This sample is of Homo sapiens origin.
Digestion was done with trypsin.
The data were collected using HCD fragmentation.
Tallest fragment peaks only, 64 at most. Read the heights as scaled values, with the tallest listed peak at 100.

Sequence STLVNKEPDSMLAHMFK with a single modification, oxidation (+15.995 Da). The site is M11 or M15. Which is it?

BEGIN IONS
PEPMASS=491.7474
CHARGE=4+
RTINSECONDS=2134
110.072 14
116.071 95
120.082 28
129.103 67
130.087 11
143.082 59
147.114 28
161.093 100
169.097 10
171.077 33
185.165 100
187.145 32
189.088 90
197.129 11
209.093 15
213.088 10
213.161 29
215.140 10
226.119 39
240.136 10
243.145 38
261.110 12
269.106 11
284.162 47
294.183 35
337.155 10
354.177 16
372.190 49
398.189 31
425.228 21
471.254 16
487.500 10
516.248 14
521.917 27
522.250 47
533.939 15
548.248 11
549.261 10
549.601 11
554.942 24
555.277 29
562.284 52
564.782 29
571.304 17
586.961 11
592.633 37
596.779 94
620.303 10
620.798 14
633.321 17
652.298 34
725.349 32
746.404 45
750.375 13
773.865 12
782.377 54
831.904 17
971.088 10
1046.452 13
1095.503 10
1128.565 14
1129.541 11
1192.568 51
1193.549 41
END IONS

The modification is located at M11, i.e. STLVNKEPDSM[Oxidation]LAHMFK. M11 fits y3 at 425.228, y4 at 562.284 and y6 at 746.404; the alternative, M15, fails to.

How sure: 99%
What each peak is: 110.072 -> imm H | 120.082 -> imm F | 129.103 -> y1-H2O | 130.087 -> y1-NH3 | 147.114 -> y1 | 161.093 -> a2 | 171.077 -> b2-H2O | 185.165 -> internal-LV-CO | 187.145 -> internal-TL-CO | 189.088 -> b2 | 197.129 -> internal-TL-H2O | 213.088 -> internal-PD | 213.161 -> internal-LV | 215.140 -> internal-TL | 243.145 -> internal-NK | 269.106 -> internal-HM | 284.162 -> b3-H2O | 294.183 -> y2 | 354.177 -> internal-NKE-H2O | 372.190 -> internal-NKE | 398.189 -> y10³⁺ | 425.228 -> y3 | 521.917 -> y13³⁺ | 522.250 -> y13³⁺ iso1 | 548.248 -> y9²⁺ | 554.942 -> y14³⁺ | 555.277 -> y14³⁺ iso1 | 562.284 -> y4 | 564.782 -> y10-CH4SO²⁺ | 592.633 -> y15³⁺ | 596.779 -> y10²⁺ | 633.321 -> y5 | 652.298 -> y11-H2O²⁺ | 725.349 -> y12²⁺ | 746.404 -> y6 | 750.375 -> y13-CH4SO²⁺ | 773.865 -> y13-NH3²⁺ | 782.377 -> y13²⁺ | 831.904 -> y14²⁺ | 1095.503 -> y9 | 1192.568 -> y10